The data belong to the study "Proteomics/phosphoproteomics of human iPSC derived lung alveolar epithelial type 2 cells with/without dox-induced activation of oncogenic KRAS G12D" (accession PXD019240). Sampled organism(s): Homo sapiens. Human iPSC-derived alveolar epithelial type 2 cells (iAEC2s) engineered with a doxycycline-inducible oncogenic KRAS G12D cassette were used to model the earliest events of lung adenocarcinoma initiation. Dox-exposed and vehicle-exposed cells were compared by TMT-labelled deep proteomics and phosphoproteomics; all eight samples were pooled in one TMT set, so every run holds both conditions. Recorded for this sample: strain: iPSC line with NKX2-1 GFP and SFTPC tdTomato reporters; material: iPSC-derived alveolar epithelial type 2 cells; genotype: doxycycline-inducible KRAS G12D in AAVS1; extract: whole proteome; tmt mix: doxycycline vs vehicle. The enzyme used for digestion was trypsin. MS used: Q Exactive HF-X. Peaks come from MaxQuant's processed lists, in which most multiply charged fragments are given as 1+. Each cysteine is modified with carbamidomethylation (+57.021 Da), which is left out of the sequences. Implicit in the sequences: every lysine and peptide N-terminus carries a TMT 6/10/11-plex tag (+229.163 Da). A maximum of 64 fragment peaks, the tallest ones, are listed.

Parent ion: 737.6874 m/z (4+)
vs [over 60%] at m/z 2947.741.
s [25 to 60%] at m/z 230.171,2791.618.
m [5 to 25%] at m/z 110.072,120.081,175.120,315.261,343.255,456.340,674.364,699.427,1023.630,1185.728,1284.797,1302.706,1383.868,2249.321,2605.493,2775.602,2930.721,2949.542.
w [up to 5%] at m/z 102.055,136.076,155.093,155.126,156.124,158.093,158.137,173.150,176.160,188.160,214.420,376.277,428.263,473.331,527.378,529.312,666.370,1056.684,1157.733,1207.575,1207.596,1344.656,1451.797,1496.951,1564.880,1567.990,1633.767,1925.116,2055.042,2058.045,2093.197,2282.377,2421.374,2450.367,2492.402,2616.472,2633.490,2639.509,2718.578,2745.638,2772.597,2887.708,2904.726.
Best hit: IIAGDKEVVIAQNDKHTGPVR 0.99
Mods: only the fixed ones | Precursor error: -0.6 ppm | Backbone bonds with an ion: 15 of 20 | Source protein: Protein transport protein Sec31A (SEC31A, O94979)
Fragment matches: 175.120 = y1+, 428.263 = y4+, 529.312 = y5+, 666.370 = y6+, 1023.630 = y7+, 1451.797 = y11+, 1564.880 = y12+, 2249.321 = y16+, 2421.374 = y18+, 2492.402 = y19+, 2605.493 = y20+, 343.255 = b1+, 456.340 = b2+, 527.378 = b3+, 699.427 = b5+, 1056.684 = b6+, 1185.728 = b7+, 1284.797 = b8+, 1383.868 = b9+, 1496.951 = b10+, 1567.990 = b11+, 1925.116 = b14+, 2282.377 = b15+, 158.093 = y1-NH3+, 315.261 = a1+, 1157.733 = a7+, 2947.741 = parent+, 102.055 = immonium E, 110.072 = immonium H, 230.171 = cleaved tag